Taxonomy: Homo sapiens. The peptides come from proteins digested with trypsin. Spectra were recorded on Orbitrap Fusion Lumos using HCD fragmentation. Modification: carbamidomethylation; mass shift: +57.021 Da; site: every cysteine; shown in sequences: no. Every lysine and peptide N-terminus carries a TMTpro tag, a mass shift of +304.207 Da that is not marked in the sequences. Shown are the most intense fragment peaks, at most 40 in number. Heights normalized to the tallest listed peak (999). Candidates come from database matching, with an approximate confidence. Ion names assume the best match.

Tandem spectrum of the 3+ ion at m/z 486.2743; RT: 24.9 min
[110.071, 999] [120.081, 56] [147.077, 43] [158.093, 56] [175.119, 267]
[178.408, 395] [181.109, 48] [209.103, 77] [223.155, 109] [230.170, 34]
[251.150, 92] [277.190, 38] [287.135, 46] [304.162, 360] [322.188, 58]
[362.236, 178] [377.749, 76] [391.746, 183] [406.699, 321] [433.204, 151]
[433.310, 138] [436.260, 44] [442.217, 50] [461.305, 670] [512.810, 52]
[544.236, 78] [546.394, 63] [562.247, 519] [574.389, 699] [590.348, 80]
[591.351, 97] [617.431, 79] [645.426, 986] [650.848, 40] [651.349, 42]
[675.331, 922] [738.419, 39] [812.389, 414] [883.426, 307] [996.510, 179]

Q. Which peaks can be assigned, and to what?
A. 175.12 y1+, 304.16 y2+, 433.20 y3+, 562.25 y4+, 675.33 y5+, 812.39 y6+, 406.70 y6++, 883.43 y7+, 442.22 y7++, 996.51 y8+, 362.24 b1+, 461.31 b2+, 574.39 b3+, 645.43 b4+, 391.75 b5++, 512.81 b7++, 158.09 y1-NH3+, 287.14 y2-NH3+, 544.24 y4-H2O+, 433.31 a2+, 546.39 a3+, 617.43 a4+, 181.11 int. AH-CO, 209.10 int. AH, 223.16 int. HL-CO, 251.15 int. HL, 322.19 int. LAH, 110.07 H immonium

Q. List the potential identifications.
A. GVLAHLEEER - almost certain